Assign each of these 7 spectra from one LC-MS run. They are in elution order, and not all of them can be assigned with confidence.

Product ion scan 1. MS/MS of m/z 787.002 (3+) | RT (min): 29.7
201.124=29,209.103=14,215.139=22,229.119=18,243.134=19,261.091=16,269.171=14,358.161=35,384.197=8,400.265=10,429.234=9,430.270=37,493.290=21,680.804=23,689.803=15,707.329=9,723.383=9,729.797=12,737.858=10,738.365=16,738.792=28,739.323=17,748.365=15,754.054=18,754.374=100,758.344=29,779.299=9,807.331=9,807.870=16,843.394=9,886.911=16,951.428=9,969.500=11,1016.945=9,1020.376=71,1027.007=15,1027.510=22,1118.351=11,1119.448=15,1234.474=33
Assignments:
- y3, 400.265
- y15++, 807.331
- b2, 229.119
- y15-H3PO4++, 758.344
- y16-H3PO4++, 807.870
- y17-H3PO4++, 843.394
- y18-H3PO4++, 886.911
- y19-H3PO4++, 951.428
- y20-H3PO4++, 1016.945
- a2, 201.124
Best hit: EVMESAVGNSSGSGQNEES[+79.9663]PRK
Confidence: moderate
Next best: EVMESAVGNSSGS[+79.9663]GQNEESPRK - very low

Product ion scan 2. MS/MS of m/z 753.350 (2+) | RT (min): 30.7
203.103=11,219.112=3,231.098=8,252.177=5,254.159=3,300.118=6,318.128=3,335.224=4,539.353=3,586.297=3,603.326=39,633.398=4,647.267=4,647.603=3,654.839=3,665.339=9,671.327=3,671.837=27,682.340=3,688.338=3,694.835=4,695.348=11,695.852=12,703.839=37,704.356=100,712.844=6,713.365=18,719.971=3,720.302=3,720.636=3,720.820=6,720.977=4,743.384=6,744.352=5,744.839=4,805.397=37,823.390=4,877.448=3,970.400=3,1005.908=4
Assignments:
- y5, 603.326
- b2, 254.159
- b6, 665.339
- y5-NH3, 586.297
- y7-H3PO4, 743.384
- b8-H3PO4, 805.397
- prec-H3PO4++, 704.356
- prec-H2O++, 744.352
- prec-NH3++, 744.839
Best hit: RPPQADAS[+79.9663]PPYAR
Confidence: high

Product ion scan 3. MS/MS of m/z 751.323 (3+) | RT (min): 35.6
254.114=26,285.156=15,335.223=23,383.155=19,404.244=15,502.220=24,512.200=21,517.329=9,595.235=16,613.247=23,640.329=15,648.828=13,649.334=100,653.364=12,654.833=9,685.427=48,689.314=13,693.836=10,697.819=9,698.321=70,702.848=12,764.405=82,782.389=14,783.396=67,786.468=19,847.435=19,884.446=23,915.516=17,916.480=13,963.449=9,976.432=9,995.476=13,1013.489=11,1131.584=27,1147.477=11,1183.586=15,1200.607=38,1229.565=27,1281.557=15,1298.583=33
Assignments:
- y8, 847.435
Best hit: GKPMEHVSS[+79.9663]PC[+57.0215]DSNSSSLPR
Confidence: low
Next best: GKPMEHVS[+79.9663]SPC[+57.0215]DSNSSSLPR - very low

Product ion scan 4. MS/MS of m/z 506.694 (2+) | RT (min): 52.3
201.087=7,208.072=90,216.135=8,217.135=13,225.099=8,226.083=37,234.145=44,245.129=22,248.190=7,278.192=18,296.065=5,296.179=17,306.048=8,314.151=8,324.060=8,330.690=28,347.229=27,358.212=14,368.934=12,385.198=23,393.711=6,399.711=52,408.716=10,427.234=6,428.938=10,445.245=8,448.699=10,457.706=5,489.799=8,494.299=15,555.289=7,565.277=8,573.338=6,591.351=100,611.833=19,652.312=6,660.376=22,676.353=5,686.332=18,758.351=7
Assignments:
- y2, 234.145
- y3, 347.229
- y4, 494.299
- y5, 591.351
- y5++, 296.179
- y6, 758.351
- y2-H2O, 216.135
- y5-H2O, 573.338
- y6-H3PO4, 660.376
- y6-H3PO4++, 330.690
- b3-H3PO4, 324.060
- prec-H3PO4++, 457.706
- internal PFL, 358.212
- internal PFLS, 445.245
Best hit: SS[+79.9663]S[+79.9663]PFLSK
Confidence: low
Next best: S[+79.9663]SS[+79.9663]PFLSK - low

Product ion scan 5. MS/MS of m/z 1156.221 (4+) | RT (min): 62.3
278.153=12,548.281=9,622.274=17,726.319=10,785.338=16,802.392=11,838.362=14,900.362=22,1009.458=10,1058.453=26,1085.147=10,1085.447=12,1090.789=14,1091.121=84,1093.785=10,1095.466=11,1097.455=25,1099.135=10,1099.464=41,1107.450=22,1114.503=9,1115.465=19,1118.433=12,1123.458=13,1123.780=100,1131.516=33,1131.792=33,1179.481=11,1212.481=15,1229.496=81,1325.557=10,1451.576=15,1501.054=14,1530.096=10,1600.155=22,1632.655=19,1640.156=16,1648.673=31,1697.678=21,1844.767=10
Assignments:
- y2, 278.153
- y7, 838.362
- y9, 1095.466
- y11, 1325.557
- y14, 1632.655
- y16, 1844.767
- y27++, 1600.155
- y28++, 1648.673
- y29+++, 1131.792
- y31+++, 1212.481
- b5, 622.274
- b6, 785.338
- b7, 900.362
- b9, 1115.465
- b10, 1229.496
- b7-H3PO4, 802.392
- b9-H2O, 1097.455
- b10-H3PO4, 1131.516
- b20-H3PO4++, 1114.503
- b28-H2O++, 1640.156
Best hit: RQS[+79.9663]GLYDSQNPPTVNNC[+57.0215]AQDRES[+79.9663]PDGSYTEEQSQESEMK
Confidence: moderate
Next best: RQS[+79.9663]GLYDSQNPPTVNNC[+57.0215]AQDRESPDGS[+79.9663]YTEEQSQESEMK - very low

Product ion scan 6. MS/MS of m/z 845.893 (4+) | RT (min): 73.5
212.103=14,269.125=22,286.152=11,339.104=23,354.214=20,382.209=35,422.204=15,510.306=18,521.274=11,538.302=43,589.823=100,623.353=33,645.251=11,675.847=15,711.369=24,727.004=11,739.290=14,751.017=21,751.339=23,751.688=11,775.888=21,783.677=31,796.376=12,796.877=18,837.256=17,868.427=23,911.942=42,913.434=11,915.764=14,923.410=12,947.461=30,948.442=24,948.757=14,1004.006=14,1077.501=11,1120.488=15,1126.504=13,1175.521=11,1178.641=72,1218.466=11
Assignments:
- y5, 623.353
- y10, 1178.641
- y10++, 589.823
- y12++, 675.847
- y13++, 711.369
- y14++, 775.888
- y16++, 868.427
- y17++, 911.942
- y18++, 947.461
- y19++, 1004.006
- b6, 538.302
- b6-NH3, 521.274
- a6, 510.306
- internal PN, 212.103
- internal PNG, 269.125
- internal PNGI, 382.209
Best hit: GVPNGIPAEDS[+79.9663]EQLASGQEAGDPGC[+57.0215]LKPLHEK
Confidence: high

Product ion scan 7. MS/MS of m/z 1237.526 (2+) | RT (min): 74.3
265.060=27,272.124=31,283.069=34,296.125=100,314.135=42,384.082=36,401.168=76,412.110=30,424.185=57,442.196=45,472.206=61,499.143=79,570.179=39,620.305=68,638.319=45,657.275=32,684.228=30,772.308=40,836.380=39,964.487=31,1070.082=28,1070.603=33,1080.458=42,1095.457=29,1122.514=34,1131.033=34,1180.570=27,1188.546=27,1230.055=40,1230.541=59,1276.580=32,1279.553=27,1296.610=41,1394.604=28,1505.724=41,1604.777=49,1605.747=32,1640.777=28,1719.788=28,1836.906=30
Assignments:
- y2, 283.069
- y3, 412.110
- y4, 499.143
- y5, 570.179
- y6, 684.228
- y14, 1394.604
- b3, 272.124
- b10, 1080.458
- b12, 1276.580
- b16, 1604.777
- b17, 1719.788
- y2-H2O, 265.060
- y3-H3PO4, 314.135
- y4-H3PO4, 401.168
- y5-H3PO4, 472.206
- y7-H3PO4, 657.275
- y8-H3PO4, 772.308
- y14-H3PO4, 1296.610
- y17-H3PO4, 1640.777
- y19-H3PO4, 1836.906
- b5-H3PO4, 442.196
- b7-H3PO4, 638.319
- prec-H3PO4++, 1188.546
- internal DST[+79.9663], 384.082
Best hit: VGDST[+79.9663]PVSEKPVSAAVDANASES[+79.9663]P
Confidence: low
Next best: VGDS[+79.9663]TPVSEKPVSAAVDANASES[+79.9663]P - low

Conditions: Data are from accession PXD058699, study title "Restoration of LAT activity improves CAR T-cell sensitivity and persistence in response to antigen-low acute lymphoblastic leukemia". Taxonomy: Homo sapiens. Protease: trypsin. Acquisition: HCD on Q Exactive HF-X.